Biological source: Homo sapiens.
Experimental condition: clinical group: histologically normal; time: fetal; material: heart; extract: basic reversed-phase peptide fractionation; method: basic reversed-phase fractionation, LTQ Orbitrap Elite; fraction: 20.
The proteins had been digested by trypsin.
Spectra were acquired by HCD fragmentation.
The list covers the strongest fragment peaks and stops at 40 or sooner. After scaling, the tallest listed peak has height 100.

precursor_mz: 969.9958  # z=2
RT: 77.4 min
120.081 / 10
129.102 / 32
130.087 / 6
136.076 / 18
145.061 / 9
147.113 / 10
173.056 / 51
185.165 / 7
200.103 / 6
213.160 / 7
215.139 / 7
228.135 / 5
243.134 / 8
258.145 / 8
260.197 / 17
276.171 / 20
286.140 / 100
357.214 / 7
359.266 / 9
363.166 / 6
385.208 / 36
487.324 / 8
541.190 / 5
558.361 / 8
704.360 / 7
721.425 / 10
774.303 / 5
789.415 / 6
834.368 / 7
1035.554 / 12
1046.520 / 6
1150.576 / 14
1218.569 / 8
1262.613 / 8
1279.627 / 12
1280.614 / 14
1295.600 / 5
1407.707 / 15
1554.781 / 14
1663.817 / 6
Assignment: (carb)-ELVFKEDGQEYAQVIK
ID confidence: 0.99
Mods: carbamylation on the N-terminus
Precursor mass error: +1.9 ppm
Bonds covered: 13 of 15
Observed mass: 1937.977 Da
Ions assigned:
120.081: immonium F
129.102: y1-H2O
130.087: y1-NH3
136.076: immonium Y
145.061: a1
147.113: y1
173.056: b1
185.165: internal LV-CO
200.103: internal AQ
213.160: internal LV
228.135: internal QV
258.145: a2
260.197: y2
276.171: internal FK
286.140: b2
357.214: a3
359.266: y3
363.166: internal YAQ
385.208: b3
487.324: y4
558.361: y5
704.360: y12++
721.425: y6
789.415: b6
1035.554: y9
1150.576: y10
1218.569: b10
1279.627: y11
1407.707: y12
1554.781: y13